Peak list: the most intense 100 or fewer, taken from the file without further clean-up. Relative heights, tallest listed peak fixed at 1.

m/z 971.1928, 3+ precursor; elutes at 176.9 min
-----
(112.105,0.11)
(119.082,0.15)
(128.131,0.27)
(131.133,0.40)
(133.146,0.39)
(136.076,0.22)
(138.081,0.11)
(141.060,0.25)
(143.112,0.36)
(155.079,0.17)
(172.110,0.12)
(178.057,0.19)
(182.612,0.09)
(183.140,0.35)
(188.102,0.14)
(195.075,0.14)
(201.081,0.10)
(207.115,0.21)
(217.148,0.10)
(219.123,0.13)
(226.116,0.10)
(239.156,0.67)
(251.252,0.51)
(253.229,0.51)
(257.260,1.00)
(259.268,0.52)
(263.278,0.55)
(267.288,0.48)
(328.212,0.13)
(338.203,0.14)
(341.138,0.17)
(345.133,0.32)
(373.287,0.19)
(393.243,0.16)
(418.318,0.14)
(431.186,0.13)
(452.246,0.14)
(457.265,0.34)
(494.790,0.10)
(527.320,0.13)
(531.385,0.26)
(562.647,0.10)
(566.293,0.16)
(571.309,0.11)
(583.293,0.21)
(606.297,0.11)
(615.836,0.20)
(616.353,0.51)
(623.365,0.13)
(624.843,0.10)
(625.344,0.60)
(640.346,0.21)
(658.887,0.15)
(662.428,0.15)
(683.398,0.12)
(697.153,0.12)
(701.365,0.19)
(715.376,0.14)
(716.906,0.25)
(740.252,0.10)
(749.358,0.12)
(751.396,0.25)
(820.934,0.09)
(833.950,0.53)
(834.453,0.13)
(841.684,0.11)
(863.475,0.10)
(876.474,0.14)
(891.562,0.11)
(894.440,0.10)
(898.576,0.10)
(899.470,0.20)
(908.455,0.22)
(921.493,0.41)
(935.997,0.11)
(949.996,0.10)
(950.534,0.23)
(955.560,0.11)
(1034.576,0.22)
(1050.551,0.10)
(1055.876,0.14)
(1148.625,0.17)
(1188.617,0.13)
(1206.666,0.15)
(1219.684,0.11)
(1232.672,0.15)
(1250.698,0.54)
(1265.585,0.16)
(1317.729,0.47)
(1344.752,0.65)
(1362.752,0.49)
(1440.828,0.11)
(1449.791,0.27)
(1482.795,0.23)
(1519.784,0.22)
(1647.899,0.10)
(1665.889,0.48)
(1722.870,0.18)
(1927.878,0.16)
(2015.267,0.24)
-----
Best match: [TMTpro]-LLMSDGLNTLSSFMLATQLNPLVE
Assignment confidence: strong
PTMs: a TMTpro tag on the N-terminus | Formula: C123[13C]7H216N28[15N]2O40S2 | Mass error: +5.4 ppm | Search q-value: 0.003 | Observed mass: 2910.557 Da | Specificity: one end was not made by the enzyme | Residues whose order the peaks leave open: L1-L2, S4-G6, T9-L10, S12-L19, P21-E24
Matched peaks: reporter ion (128.13), reporter ion (131.13), reporter ion (133.15), y4 (457.27), b2 (531.39), y5 (571.31), b3 (662.43), b6 (921.49), b7 (1034.58), b8 (1148.63), b9-NH3 (1232.67), b10-H2O (1344.75), b10 (1362.75), b11 (1449.79), b12-NH3 (1519.78), b13-H2O (1665.89)

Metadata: Taxon: Cricetulus griseus. Recorded for this sample: run type: fraction series; strain: CHO-K1 GS; material: cells; extract: tryptic peptides, high pH reversed-phase fraction; fraction: fraction 1. For digestion, trypsin was used. The peptides were measured on timsTOF Pro.